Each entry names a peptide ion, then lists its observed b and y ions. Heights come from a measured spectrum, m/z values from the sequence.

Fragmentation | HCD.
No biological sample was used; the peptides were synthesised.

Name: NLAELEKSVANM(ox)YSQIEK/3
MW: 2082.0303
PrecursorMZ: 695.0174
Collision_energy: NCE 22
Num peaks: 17
147.1128 5 y1
228.1343 36 b2
299.1714 12 b3
428.2140 5 b4
514.7395 5 y8 2+
550.2581 7 y9 2+
604.3301 7 y5
658.8294 5 b12 2+
767.3934 7 y6
771.8771 7 y13 2+
828.4191 19 y14 2+
892.9404 33 y15 2+
914.4288 2 y7
928.4589 100 y16 2+
1028.4717 2 y8
1055.5731 2 b10
1099.5088 5 y9

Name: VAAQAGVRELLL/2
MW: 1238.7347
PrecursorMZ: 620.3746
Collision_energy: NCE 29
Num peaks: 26
132.1019 17 y1
171.1128 66 b2
242.1499 24 b3
245.1860 35 y2
358.2700 1 y3
370.2085 18 b4
377.2219 2 b8 2+
441.2456 12 b5
441.7432 42 b9 2+
498.2853 21 b10 2+
499.8033 5 y9 2+
535.3218 6 y10 2+
554.8273 5 b11 2+
570.8404 1 y11 2+
597.3355 3 b7
643.4138 20 y5
742.4822 10 y6
753.4366 4 b8
799.5036 84 y7
870.5407 100 y8
882.4792 25 b9
995.5632 54 b10
998.5993 32 y9
1069.6365 42 y10
1108.6473 15 b11
1140.6736 16 y11

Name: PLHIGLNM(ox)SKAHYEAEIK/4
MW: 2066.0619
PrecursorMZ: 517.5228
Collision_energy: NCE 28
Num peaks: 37
147.1128 35 y1
211.1441 19 b2
259.6579 8 b5 2+
260.1969 76 y2
348.2030 32 b3
373.2214 16 b7 2+
376.6949 14 y6 2+
439.2362 14 b12 3+
441.5518 5 y11 3+
445.2243 3 y7 2+
446.7391 5 b8 2+
460.2766 16 y4
461.2871 14 b4
479.5661 5 y12 3+
480.7429 3 y8 2+
517.2608 73 y13 3+
536.2679 24 y14 3+
536.6048 32 b14 3+
560.2839 14 b15 3+
573.9626 32 y15 3+
588.3064 27 y10 2+
589.3192 27 y5
603.2980 30 b16 3+
619.6490 100 y16 3+
631.3926 14 b6
657.3436 16 y17 3+
658.3506 24 b12 2+
661.8241 19 y11 2+
718.8456 30 y12 2+
745.4355 8 b7
752.3825 19 y6
775.3876 5 y13 2+
803.8983 24 y14 2+
804.4036 24 b14 2+
860.4404 11 y15 2+
889.4414 3 y7
904.4434 5 b16 2+

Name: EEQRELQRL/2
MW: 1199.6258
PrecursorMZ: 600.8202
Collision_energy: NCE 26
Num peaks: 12
259.0925 2 b2
288.2030 3 y2
407.7483 2 y6 2+
416.2616 5 y3
471.7776 100 y7 2+
529.3456 9 y4
535.2729 31 b8 2+
536.2989 33 y8 2+
543.2521 3 b4
658.3882 6 y5
672.2947 6 b5
785.3788 5 b6

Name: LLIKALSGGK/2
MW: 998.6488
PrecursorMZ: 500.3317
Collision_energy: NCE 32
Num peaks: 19
147.1128 8 y1
204.1343 7 y2
227.1754 85 b2
261.1557 9 y3
330.7056 17 y7 2+
340.2595 5 b3
348.1878 24 y4
387.2476 47 y8 2+
443.7896 44 y9 2+
461.2718 19 y5
468.3544 1 b4
532.3090 85 y6
539.3915 7 b5
652.4756 3 b6
660.4039 97 y7
739.5076 2 b7
773.4880 100 y8
853.5505 2 b9
886.5720 12 y9

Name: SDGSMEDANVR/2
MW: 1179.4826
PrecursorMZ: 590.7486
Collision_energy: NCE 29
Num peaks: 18
175.1190 10 y1
203.0663 37 b2
260.0877 23 b3
274.1874 5 y2
347.1198 13 b4
388.2303 9 y3
417.6924 9 y7 2+
459.2674 30 y4
461.2084 2 y8 2+
478.1602 2 b5
489.7191 1 y9 2+
574.2944 56 y5
607.2028 1 b6
703.3369 100 y6
834.3774 72 y7
921.4095 23 y8
978.4309 52 y9
1093.4579 2 y10

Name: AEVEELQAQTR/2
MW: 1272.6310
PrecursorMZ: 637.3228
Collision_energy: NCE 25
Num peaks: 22
175.1190 9 y1
201.0870 100 b2
276.1666 25 y2
300.1554 42 b3
404.2252 29 y3
423.2274 2 y7 2+
429.1980 25 b4
475.2623 78 y4
487.7487 6 y8 2+
537.2829 51 y9 2+
558.2406 28 b5
601.8042 2 y10 2+
603.3209 93 y5
671.3246 20 b6
716.4050 67 y6
799.3832 9 b7
845.4476 71 y7
870.4203 7 b8
974.4902 77 y8
998.4789 3 b9
1073.5586 33 y9
1099.5266 1 b10

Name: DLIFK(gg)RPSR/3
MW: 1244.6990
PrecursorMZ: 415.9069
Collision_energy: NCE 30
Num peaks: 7
175.1190 10 y1
229.1183 9 b2
359.2037 4 y3
379.2250 5 y5 2+
452.7592 54 y6 2+
509.3012 100 y7 2+
565.8433 3 y8 2+

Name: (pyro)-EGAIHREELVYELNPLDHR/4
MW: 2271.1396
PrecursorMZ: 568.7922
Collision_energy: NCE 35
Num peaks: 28
156.5926 1 y2 2+
175.1190 14 y1
312.1779 100 y2
319.1745 50 y5 2+
323.6746 1 b6 2+
376.1959 3 y6 2+
388.1959 3 b7 2+
427.2048 29 y3
452.7172 31 b8 2+
490.2408 3 b5
509.2592 73 b9 2+
540.2889 20 y4
558.7935 88 b10 2+
578.7909 1 y9 2+
637.3416 70 y5
640.3251 31 b11 2+
646.3420 2 b6
704.8464 61 b12 2+
751.3846 10 y6
761.3884 6 b13 2+
775.3846 1 b7
818.4099 4 b14 2+
864.4686 2 y7
904.4272 8 b8
1017.5112 13 b9
1116.5796 23 b10
1279.6429 5 b11
1408.6855 5 b12

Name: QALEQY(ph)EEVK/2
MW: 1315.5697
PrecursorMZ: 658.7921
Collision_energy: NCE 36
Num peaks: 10
147.1128 100 y1
200.1030 34 b2
246.1812 47 y2
313.1870 28 b3
375.2238 12 y3
504.2664 11 y4
747.2961 49 y5
875.3546 30 y6
1004.3972 10 y7
1117.4813 28 y8